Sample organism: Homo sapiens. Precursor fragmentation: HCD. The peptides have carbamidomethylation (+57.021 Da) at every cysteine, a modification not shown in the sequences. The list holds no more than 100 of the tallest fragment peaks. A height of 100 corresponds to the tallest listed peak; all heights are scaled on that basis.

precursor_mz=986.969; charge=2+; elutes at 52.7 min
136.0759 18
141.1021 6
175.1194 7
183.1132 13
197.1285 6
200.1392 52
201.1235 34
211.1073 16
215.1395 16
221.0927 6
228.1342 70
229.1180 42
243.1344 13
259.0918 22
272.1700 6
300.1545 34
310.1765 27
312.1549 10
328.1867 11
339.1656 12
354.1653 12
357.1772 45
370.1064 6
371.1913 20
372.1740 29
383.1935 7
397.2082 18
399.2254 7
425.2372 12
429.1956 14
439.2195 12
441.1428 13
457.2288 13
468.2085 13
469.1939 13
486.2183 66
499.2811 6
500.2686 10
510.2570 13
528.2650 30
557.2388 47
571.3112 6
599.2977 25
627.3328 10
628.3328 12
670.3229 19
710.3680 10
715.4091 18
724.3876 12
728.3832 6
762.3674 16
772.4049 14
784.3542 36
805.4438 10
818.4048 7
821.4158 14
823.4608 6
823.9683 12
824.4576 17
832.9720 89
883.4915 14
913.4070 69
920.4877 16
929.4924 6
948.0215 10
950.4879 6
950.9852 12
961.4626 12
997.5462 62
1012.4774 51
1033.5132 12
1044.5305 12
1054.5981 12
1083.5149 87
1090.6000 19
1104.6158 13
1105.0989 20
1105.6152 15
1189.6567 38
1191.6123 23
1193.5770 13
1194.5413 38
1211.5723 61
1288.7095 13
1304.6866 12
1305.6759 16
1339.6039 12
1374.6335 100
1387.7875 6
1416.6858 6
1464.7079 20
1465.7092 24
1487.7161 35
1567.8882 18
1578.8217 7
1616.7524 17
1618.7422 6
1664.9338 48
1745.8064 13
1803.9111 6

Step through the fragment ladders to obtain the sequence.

Neutral precursor mass: 1971.923 Da, from m/z 986.969 at charge 2+.

y ions: C-terminus first, starting mass water plus a proton (19.018):
y2 310.1765: +291.1587 = a gap that could be K + Y
y3 397.2082: +87.0317 = S
y4 557.2388: +160.0306 = C(+57.02)
y5 670.3229: +113.0841 = L/I
y7 913.4070: +243.0841 = a gap that could be D + Q, or E + N, or G + W
y8 1012.4774: +99.0704 = V
y9 1083.5149: +71.0375 = A
y10 1211.5723: +128.0574 = Q
y11 1374.6335: +163.0612 = Y
y12 1487.7161: +113.0826 = L/I
y13 1616.7524: +129.0363 = E
y14 1745.8064: +129.0540 = E
Delta mass, final y ion to intact peptide (MH+): 227.12 = a gap that could be A + R, or L/I + N, or Q + V

b ladder, starting at 1.007 for a proton, read from the N-terminus:
b2 228.1342: +227.1269 = a gap that could be A + R, or L/I + N, or Q + V
b3 357.1772: +129.0430 = E
b4 486.2183: +129.0411 = E
b5 599.2977: +113.0794 = L/I
b6 762.3674: +163.0697 = Y
b8 961.4626: +199.0952 = a gap that could be A + Q

Together the steps give <227.1269>EELYQAV<243.0841>LCS<291.1587>, with each open stretch written as its mass. L = Leu or Ile.

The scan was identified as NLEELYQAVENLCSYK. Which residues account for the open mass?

227.1269 = NL (calculated 227.127)
243.0841 = EN (calculated 243.086)
291.1587 = YK (calculated 291.158)
Peptide mass: 1971.925 Da (calculated).

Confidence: 0.99
Interpreted peaks: y(11) (1374.6335); y(9) (1083.5149); b(2) (228.1342); y(7) (913.4070); b(4) (486.2183); y(10) (1211.5723); a(2) (200.1392); y(8) (1012.4774); y(4) (557.2388); b(3) (357.1772); int VE (229.1180); y(10)-NH3 (1194.5413); y(12) (1487.7161); int VE-CO (201.1235); int AVE (300.1545); int LEE (372.1740); y(2) (310.1765); b(5) (599.2977); int EE (259.0918); y(5) (670.3229); y(3) (397.2082); imm Y (136.0759); y(13) (1616.7524); b(6) (762.3674); int LE-CO (215.1395); b(2)-NH3 (211.1073); y(14) (1745.8064); b(4)-NH3 (469.1939); int LE (243.1344); b(4)-H2O (468.2085); int LEE-H2O (354.1653); b(3)-H2O (339.1656); b(8) (961.4626); a(5) (571.3112)